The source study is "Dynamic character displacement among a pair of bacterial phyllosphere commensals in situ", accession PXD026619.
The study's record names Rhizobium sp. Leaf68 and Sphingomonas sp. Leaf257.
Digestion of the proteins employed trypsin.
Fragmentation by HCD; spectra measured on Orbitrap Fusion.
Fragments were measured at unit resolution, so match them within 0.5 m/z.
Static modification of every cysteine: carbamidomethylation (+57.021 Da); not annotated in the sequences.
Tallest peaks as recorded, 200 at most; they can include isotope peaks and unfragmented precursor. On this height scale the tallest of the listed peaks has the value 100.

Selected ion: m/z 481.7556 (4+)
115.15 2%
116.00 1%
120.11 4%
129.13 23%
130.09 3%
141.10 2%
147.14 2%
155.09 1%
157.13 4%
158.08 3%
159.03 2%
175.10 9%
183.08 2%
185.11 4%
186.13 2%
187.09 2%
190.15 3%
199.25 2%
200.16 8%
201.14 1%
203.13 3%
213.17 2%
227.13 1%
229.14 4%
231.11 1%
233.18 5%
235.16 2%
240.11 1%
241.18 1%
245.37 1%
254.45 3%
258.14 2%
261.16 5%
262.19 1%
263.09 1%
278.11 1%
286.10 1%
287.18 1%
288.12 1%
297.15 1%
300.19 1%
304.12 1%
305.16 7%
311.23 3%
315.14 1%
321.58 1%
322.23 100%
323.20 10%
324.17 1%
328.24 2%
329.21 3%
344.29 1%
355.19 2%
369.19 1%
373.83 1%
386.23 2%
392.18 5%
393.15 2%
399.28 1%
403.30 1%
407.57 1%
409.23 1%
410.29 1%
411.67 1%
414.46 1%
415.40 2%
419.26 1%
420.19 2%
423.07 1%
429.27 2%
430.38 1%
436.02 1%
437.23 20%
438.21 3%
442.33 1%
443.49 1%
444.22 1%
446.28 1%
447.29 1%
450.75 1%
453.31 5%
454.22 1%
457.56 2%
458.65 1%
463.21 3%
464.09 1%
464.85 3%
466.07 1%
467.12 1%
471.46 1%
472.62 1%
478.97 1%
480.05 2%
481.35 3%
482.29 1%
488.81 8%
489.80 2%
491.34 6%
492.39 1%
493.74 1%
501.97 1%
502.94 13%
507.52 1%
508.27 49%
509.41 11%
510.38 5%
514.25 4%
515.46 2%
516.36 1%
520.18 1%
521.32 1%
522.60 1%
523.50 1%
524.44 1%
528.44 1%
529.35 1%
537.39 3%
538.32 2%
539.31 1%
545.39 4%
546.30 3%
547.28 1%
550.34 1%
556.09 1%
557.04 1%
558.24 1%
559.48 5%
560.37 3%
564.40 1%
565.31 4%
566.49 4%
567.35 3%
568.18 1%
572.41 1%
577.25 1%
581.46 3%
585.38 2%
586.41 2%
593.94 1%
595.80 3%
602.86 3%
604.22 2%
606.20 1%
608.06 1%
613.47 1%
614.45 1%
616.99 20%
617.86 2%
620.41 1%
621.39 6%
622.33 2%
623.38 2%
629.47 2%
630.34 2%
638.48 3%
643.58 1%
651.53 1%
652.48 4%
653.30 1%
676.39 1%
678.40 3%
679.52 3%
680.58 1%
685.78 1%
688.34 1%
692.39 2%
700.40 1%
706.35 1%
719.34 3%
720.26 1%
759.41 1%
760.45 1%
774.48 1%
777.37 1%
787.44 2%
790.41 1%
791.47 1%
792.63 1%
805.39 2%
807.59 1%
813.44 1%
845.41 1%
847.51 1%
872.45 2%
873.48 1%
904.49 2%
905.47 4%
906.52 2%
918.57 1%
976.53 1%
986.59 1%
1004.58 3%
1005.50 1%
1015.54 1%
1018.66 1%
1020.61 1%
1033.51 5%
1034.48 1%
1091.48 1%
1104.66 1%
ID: AKEGKPYMVLDAIADFR - firm
PTMs: none
Monoisotopic mass: 1922.9924 Da
Share of listed intensity explained: 47%
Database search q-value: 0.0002
Measured neutral mass: 1922.993 Da
Order not shown by the fragments: A1-K2, G4-K5, P6-M8
Annotation: y1+ (175.10), y2+ (322.23), y3+ (437.23), y4+ (508.27), y5+ (621.39), b2+ (200.16), b3+ (329.21), b5+ (514.25), b8+ (905.47), b8++ (453.31), b9+ (1004.58), b9++ (502.94), b10++ (559.48), b11++ (616.99), b12++ (652.48), y1-H2O+ (157.13), y2-NH3+ (305.16), F immonium (120.11), y3+ iso1 (438.21), y4+ iso1 (509.41), y5+ iso1 (622.33), b8+ iso1 (906.52), b9+ iso1 (1005.50)